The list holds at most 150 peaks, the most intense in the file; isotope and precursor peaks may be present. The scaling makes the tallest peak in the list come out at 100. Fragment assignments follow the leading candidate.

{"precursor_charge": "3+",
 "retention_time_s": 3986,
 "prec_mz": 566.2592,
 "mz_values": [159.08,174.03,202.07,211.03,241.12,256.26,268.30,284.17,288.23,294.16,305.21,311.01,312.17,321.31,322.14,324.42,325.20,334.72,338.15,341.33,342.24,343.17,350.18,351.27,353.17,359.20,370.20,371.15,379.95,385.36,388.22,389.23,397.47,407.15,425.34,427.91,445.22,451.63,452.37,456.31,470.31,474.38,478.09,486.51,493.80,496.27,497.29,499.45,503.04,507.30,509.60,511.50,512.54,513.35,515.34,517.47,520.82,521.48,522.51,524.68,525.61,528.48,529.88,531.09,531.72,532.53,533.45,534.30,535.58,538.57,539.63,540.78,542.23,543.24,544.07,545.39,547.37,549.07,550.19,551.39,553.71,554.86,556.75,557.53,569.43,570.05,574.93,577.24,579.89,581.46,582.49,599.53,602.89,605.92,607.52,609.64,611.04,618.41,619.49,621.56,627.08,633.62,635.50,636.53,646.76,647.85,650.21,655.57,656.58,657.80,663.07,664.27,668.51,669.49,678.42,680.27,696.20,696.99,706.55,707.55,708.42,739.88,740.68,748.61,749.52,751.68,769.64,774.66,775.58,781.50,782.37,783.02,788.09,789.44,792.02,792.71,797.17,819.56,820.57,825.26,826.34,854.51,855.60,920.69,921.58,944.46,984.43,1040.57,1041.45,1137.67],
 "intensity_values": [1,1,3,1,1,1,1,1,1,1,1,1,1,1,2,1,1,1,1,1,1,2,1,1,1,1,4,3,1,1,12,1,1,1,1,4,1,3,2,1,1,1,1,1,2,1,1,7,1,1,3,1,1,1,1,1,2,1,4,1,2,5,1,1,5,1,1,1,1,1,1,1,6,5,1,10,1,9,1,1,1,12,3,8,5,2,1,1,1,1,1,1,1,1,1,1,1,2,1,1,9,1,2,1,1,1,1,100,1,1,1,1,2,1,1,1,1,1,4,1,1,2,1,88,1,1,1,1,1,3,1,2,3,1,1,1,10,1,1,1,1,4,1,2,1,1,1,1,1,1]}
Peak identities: 668.51 -> y(5), 797.17 -> y(6) +E, 854.51 -> y(7) +G, 427.91 -> y(7)++, 520.82 -> y(8)++ +W, 569.43 -> y(9)++ +P, 627.08 -> y(10)++ +D, 655.57 -> y(11)++ +G, 748.61 -> y(12)++ +W, 499.45 -> y(12)+++, 528.48 -> y(13)+++ +S, 202.07 -> b(2) +NS, 388.22 -> b(3) +W, 783.02 -> y(13)-H2O++, 370.20 -> b(3)-H2O, 542.23 -> b(5)-H2O, 389.23 -> b(3) iso1, 669.49 -> y(5) iso1, 855.60 -> y(7) iso1
Leading candidate: NSWGDPWGEHGWLR (prob. 0.99)
PTMs: none
Calculated mass: 1695.7542 Da
Bonds covered: 9 of 13
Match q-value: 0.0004
Neutral mass: 1695.756 Da
Order taken from the database: H10-R14

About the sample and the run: Sample origin: Magallana gigas. Conditions of this sample: material: gill mitochondria. The peptides result from digestion with trypsin. Tandem mass spectra were obtained by CID. The fragment scans are low resolution (about ±0.5 m/z).